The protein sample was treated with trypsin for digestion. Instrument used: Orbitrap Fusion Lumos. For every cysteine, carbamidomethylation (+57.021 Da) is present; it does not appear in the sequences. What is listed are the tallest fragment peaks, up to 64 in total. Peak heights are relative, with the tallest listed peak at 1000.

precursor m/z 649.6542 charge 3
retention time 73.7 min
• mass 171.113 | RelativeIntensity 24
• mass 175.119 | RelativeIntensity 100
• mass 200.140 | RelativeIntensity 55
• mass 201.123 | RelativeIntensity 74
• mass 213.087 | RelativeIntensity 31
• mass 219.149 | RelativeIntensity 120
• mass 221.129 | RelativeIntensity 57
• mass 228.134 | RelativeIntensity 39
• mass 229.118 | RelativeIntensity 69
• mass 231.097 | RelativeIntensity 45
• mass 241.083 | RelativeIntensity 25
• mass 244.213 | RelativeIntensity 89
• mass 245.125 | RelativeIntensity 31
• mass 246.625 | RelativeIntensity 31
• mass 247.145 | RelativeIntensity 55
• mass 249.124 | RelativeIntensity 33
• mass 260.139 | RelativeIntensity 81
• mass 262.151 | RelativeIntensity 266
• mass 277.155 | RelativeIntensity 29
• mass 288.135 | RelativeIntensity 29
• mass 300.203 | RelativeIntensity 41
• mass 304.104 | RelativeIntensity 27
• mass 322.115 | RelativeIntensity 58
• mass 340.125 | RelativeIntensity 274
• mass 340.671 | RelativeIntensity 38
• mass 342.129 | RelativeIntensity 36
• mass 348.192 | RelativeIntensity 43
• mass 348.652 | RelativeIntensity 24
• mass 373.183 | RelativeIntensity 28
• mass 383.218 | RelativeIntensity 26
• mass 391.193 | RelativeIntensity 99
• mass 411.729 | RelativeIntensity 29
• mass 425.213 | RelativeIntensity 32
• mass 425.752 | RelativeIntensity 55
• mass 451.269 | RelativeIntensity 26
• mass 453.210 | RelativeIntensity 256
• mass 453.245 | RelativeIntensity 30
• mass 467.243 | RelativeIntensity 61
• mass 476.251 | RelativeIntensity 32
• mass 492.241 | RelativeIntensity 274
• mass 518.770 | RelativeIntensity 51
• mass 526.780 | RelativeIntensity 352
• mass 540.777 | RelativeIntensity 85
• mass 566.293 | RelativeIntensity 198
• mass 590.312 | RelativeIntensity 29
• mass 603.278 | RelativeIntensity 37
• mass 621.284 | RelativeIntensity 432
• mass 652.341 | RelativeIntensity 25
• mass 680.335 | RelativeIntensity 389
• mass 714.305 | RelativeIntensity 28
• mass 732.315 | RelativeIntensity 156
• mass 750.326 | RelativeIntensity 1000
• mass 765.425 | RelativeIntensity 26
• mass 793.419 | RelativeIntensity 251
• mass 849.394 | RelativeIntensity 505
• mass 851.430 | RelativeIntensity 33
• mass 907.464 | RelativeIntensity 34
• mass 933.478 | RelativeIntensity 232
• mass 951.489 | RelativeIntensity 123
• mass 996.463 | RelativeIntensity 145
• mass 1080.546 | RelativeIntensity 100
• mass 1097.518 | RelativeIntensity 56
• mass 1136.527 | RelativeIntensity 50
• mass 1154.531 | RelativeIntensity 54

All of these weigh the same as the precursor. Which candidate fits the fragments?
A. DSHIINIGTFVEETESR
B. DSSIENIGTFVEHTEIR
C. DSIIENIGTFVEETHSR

Answer: A, DSHIINIGTFVEETESR. How many b and y ions match? 19 for A, 2 for B and 2 for C.

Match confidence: 99%
Marked peaks:
m/z 175.12: y1
m/z 262.15: y2
m/z 391.19: y3
m/z 492.24: y4
m/z 246.63: y4(2+)
m/z 621.28: y5
m/z 750.33: y6
m/z 849.39: y7
m/z 996.46: y8
m/z 1097.52: y9
m/z 1154.53: y10
m/z 340.13: b3
m/z 453.21: b4
m/z 566.29: b5
m/z 680.34: b6
m/z 340.67: b6(2+)
m/z 793.42: b7
m/z 951.49: b9
m/z 476.25: b9(2+)
m/z 245.13: y2-NH3
m/z 373.18: y3-H2O
m/z 603.28: y5-H2O
m/z 732.32: y6-H2O
m/z 1136.53: y10-H2O
m/z 907.46: y16-H2O(2+)
m/z 322.12: b3-H2O
m/z 933.48: b9-H2O
m/z 467.24: b9-H2O(2+)
m/z 1080.55: b10-H2O
m/z 540.78: b10-H2O(2+)
m/z 590.31: b11-H2O(2+)
m/z 425.21: a4
m/z 652.34: a6
m/z 765.43: a7
m/z 171.11: internal IG
m/z 200.14: internal IN-CO
m/z 201.12: internal VE-CO
m/z 213.09: internal ET-H2O
m/z 219.15: internal FV-CO
m/z 221.13: internal TF-CO
m/z 228.13: internal IN
m/z 229.12: internal VE
m/z 231.10: internal ET
m/z 247.15: internal FV
m/z 249.12: internal TF
m/z 348.19: internal TFV
m/z 451.27: internal SHII